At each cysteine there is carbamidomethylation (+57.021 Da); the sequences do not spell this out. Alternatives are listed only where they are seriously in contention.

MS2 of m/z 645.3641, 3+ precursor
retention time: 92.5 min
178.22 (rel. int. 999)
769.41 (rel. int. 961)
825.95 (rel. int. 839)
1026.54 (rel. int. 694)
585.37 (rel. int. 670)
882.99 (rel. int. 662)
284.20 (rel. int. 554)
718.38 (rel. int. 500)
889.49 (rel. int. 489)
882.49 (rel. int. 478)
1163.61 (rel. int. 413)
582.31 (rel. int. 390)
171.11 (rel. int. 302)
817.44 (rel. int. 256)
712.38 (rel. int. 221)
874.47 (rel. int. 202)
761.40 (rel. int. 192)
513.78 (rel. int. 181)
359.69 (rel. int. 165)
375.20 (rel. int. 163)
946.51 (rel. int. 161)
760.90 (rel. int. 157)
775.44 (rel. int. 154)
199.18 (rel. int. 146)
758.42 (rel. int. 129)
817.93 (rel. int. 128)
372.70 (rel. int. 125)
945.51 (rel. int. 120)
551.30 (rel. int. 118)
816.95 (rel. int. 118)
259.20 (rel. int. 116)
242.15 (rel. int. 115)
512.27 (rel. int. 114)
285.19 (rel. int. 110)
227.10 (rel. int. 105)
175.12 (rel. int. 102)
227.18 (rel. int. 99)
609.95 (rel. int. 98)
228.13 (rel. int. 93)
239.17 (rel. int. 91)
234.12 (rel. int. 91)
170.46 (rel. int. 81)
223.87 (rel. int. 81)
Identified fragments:
b2	171.11
y1	175.12
internal-LL-CO	199.18
internal-LL	227.18
internal-IN	228.13
b3	284.20
internal-INF	375.20
y8^2	513.78
y9^2	582.31
y5	585.37
y11^2	712.38
y6-NH3	758.42
y12-NH3^2	760.90
y12-NH3^2+i	761.40
y12^2	769.41
y6	775.44
y13-H2O^2	816.95
y13-NH3^2	817.44
y13^2	825.95
y14^2	882.49
y14^2+i	882.99
y7	889.49
y8	1026.54
y9	1163.61
Proposed sequence: GLLINFIHHNW[+3.9949]PSLLR
P(correct): 90%
Mods: oxidation to kynurenine on W11
Formula: C91H140N26O21
Protein: DNA topoisomerase 2-alpha (TOP2A, P11388)
Location: 551-566
Protein's organism: Homo sapiens

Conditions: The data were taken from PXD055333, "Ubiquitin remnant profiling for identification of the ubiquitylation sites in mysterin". The sample was obtained from Homo sapiens. Digest: trypsin. The instrument in this experiment was Orbitrap Fusion Lumos; ions were fragmented by HCD.